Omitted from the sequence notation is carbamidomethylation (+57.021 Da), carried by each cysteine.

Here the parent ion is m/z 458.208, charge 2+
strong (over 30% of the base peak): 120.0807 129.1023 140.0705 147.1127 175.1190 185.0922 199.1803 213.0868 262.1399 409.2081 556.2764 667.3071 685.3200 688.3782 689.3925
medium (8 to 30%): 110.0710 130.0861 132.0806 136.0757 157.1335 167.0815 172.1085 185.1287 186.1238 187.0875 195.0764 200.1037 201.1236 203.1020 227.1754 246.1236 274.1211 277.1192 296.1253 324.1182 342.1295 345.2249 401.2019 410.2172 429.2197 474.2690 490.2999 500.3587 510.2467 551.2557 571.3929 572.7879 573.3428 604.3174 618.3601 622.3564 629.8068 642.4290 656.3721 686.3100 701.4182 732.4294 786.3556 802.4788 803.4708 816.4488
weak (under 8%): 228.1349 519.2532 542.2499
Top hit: ETEFFDK
P(correct): 99%
Close rivals: none in contention
PTMs: none; Matched intensity: 41%
Matched peaks: Imm-F at 120.0807; y1-H2O at 129.1023; y1-NH3 at 130.0861; y1 at 147.1127; a2 at 203.1020; b2-H2O at 213.0868; y2 at 262.1399; b3-H2O at 342.1295; y3 at 409.2081; y4 at 556.2764; y5-H2O at 667.3071; y5 at 685.3200
Likely co-fragmented peptide: LLAQTTLR/2 at m/z 458.28, with y1 at 175.1190; b2 at 227.1754; y4 at 490.2999; y5 at 618.3601; y6 at 689.3925; y7 at 802.4788

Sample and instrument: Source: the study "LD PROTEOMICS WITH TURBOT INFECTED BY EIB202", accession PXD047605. The sample was taken from Scophthalmus maximus. The sample: material: liver lipid droplets; time: 48 hours post-injection; treatment: PBS injection (control). The protease used was trypsin. Fragmentation: HCD; instrument: Q Exactive HF.